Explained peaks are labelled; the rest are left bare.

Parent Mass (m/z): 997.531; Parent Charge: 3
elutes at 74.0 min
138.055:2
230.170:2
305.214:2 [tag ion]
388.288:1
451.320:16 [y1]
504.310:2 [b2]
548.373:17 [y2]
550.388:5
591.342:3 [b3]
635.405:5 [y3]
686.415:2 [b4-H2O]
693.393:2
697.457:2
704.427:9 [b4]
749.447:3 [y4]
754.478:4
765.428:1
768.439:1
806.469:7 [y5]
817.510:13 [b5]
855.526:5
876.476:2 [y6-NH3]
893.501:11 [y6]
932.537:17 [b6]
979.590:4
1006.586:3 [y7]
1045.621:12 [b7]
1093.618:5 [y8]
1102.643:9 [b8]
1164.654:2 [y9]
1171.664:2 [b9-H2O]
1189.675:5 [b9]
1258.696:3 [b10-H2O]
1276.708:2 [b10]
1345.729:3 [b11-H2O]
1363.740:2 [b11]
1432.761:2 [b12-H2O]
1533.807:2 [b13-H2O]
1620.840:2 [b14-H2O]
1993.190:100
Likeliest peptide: [TMTpro]-AQSLIDLGSSSSTSSTASLSGNSPK[TMTpro]
Posterior probability: 0.99
Competing matches: none
Formula: C112[13C]14H214N30[15N]4O48; Monoisotopic mass: 2989.5701 Da; Explained intensity: 55%; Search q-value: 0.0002; Measured neutral mass: 2989.571 Da; Order not fixed by the main ion series: A1-Q2, S12-T16

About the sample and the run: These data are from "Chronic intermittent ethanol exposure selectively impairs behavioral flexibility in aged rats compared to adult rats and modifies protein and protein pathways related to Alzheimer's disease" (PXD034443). Sample from Rattus norvegicus. The sample: material: hippocampus; time: aged (70 weeks old at start); tmt mix: ethanol gavage and water gavage rats; fraction: 8. Digestion protease: trypsin. Instrument of acquisition: Q Exactive HF.